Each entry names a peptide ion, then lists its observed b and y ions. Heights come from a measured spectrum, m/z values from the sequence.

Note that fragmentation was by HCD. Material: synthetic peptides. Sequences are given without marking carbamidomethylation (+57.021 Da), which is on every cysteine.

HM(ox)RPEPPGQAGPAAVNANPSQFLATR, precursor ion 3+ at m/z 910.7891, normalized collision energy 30
175.119: 75 "y1"
276.167: 57 "y2"
285.102: 57 "b2"
347.204: 113 "y3"
382.679: 38 "b6(2+)"
441.203: 57 "b3"
460.253: 57 "y8(2+)"
517.275: 38 "y9(2+)"
523.745: 170 "b9(2+)"
559.264: 170 "b10(2+)"
587.775: 358 "b11(2+)"
607.356: 94 "y5"
636.301: 132 "b12(2+)"
667.298: 264 "b5"
671.820: 584 "b13(2+)"
707.338: 735 "b14(2+)"
735.415: 57 "y6"
756.872: 415 "b15(2+)"
764.351: 38 "b6"
778.913: 94 "y15(2+)"
807.423: 57 "y16(2+)"
813.894: 189 "b16(2+)"
822.447: 94 "y7"
849.412: 207 "b17(2+)"
906.434: 245 "b18(2+)"
918.425: 38 "b8"
919.500: 999 "y8"
1032.535: 189 "y21(2+)"
1033.542: 452 "y9"
1046.484: 113 "b9"
1104.580: 320 "y10"
1117.521: 113 "b10"
1174.542: 207 "b11"
1218.623: 622 "y11"
1317.691: 283 "y12"
1388.728: 151 "y13"
1413.669: 38 "b14"
1459.765: 19 "y14"
1556.818: 57 "y15"
1613.839: 38 "y16"

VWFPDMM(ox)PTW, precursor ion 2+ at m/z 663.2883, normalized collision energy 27
205.097: 460 "y1"
286.155: 999 "b2"
306.145: 150 "y2"
403.198: 529 "y3"
433.223: 100 "b3"
550.233: 60 "y4"
776.344: 110 "b6"
893.353: 330 "y7"
923.379: 310 "b7"
1040.422: 210 "y8"
1121.479: 90 "b9"

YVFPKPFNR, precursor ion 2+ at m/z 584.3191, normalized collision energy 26
175.119: 30 "y1"
263.139: 509 "b2"
331.193: 50 "y5(2+)"
379.719: 320 "y6(2+)"
410.207: 120 "b3"
453.253: 999 "y7(2+)"
502.787: 80 "y8(2+)"
533.283: 260 "y4"
661.378: 60 "y5"
758.431: 889 "y6"
905.499: 260 "y7"

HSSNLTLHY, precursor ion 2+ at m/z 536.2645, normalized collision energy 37
182.081: 220 "y1"
225.098: 450 "b2"
319.140: 999 "y2"
426.173: 110 "b4"
432.224: 130 "y3"
445.728: 80 "b8(2+)"
533.272: 70 "y4"
539.257: 210 "b5"
640.305: 210 "b6"
753.389: 380 "b7"
847.431: 50 "y7"
934.463: 120 "y8"

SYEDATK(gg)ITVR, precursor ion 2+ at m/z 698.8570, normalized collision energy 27
175.119: 180 "y1"
251.103: 679 "b2"
274.187: 130 "y2"
375.235: 430 "y3"
380.145: 180 "b3"
416.256: 70 "y6(2+)"
451.775: 90 "y7(2+)"
488.319: 470 "y4"
495.172: 170 "b4"
509.288: 70 "y8(2+)"
566.209: 100 "b5"
573.809: 290 "y9(2+)"
655.341: 120 "y10(2+)"
667.257: 60 "b6"
730.457: 440 "y5"
831.505: 819 "y6"
902.542: 569 "y7"
909.395: 90 "b7"
1017.569: 999 "y8"
1022.479: 90 "b8"
1146.611: 879 "y9"
1222.595: 40 "b10"

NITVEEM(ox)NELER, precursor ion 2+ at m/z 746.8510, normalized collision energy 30
175.119: 160 "y1"
228.134: 579 "b2"
304.162: 100 "y2"
329.182: 230 "b3"
417.246: 120 "y3"
533.229: 20 "y8(2+)"
546.288: 60 "y4"
557.293: 30 "b5"
633.288: 40 "y10(2+)"
660.331: 170 "y5"
686.336: 20 "b6"
807.367: 180 "y6"
936.409: 380 "y7"
1065.452: 999 "y8"
1164.520: 490 "y9"
1265.568: 939 "y10"

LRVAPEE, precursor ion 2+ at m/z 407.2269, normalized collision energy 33
148.060: 460 "y1"
220.653: 50 "b4(2+)"
269.179: 120 "b5(2+)"
270.192: 130 "b2"
277.103: 20 "y2"
369.261: 80 "b3"
374.156: 60 "y3"
440.298: 999 "b4"
537.351: 20 "b5"
666.393: 350 "b6"

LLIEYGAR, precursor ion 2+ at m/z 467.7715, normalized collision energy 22
227.175: 519 "b2"
303.178: 60 "y3"
340.259: 60 "b3"
354.687: 190 "y6(2+)"
411.229: 40 "y7(2+)"
466.241: 200 "y4"
469.302: 30 "b4"
595.283: 390 "y5"
708.367: 999 "y6"
821.452: 100 "y7"

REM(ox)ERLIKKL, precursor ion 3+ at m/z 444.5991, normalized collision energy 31
132.102: 545 "y1"
260.197: 318 "y2"
286.151: 91 "b2"
359.669: 159 "b5(2+)"
388.292: 68 "y3"
416.211: 68 "b6(2+)"
472.753: 295 "b7(2+)"
536.800: 999 "b8(2+)"
562.229: 45 "b4"
588.344: 68 "y9(2+)"
600.848: 500 "b9(2+)"